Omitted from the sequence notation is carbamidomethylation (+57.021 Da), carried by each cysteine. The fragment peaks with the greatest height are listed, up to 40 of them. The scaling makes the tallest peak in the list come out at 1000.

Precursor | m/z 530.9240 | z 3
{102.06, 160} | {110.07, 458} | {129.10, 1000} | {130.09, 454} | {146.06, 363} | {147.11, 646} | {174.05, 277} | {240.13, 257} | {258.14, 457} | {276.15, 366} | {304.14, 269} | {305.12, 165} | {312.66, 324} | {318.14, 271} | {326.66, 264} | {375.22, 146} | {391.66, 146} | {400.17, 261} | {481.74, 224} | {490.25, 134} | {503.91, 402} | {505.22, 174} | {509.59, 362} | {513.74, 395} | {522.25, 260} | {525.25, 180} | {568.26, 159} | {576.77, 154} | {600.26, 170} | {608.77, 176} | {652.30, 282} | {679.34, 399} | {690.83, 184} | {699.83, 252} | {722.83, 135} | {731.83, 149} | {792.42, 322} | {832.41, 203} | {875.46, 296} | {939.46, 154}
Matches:
1. KEQEHM(ox)INW(kyn)VEK	90%
Monoisotopic mass: 1589.7508 Da
Mass error: -0.4 ppm
Intensity explained: 74%
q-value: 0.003
Measured neutral mass: 1589.750 Da
Peak labels:
102.06	imm(E)
110.07	imm(H)
129.10	y1-H2O
130.09	y1-NH3
147.11	y1
240.13	b2-H2O
258.14	b2
276.15	y2
305.12	int(NW(kyn))
318.14	b5-NH3^2+
326.66	b5^2+
375.22	y3
391.66	b6-NH3^2+
400.17	b6^2+
505.22	b8-NH3^2+
509.59	precursor-CH4SO^3+
513.74	b8^2+
525.25	precursor-NH3^3+
600.26	b9-NH3^2+
608.77	b9^2+
652.30	b5
679.34	y5
699.83	y11-CH4SO^2+
722.83	b11^2+
731.83	y11^2+
792.42	y6
875.46	y7-CH4SO
939.46	y7

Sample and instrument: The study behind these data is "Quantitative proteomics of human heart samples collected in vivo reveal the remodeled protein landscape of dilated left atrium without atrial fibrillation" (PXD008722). organism=Homo sapiens. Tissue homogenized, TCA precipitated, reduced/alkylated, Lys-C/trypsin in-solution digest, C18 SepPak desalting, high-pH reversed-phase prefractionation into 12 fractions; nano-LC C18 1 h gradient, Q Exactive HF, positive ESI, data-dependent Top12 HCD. Proteolysis was carried out with trypsin. The spectra were recorded with HCD fragmentation.